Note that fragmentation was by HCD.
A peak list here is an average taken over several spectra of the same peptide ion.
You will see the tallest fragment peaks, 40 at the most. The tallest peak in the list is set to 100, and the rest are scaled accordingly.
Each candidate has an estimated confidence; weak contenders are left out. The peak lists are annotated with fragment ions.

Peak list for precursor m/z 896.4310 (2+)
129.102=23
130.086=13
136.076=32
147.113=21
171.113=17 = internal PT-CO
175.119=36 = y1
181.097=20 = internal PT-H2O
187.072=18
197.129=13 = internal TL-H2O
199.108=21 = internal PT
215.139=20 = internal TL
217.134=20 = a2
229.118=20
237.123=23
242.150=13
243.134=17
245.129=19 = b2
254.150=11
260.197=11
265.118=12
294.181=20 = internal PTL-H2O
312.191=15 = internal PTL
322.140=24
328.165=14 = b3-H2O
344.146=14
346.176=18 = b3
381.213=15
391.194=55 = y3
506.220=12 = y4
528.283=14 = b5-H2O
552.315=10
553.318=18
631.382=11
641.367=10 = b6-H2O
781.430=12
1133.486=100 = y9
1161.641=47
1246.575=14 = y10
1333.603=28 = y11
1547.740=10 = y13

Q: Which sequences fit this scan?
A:
1. FPTLSLPNTEWN[+0.9840]SER - very high

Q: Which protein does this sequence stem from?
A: UDP-4-amino-4-deoxy-L-arabinose--oxoglutarate aminotransferase (arnB, P77690), residues 343 to 357.

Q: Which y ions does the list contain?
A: y1, y3, y4, y9, y10, y11 and y13.

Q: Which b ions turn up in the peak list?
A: b2 and b3.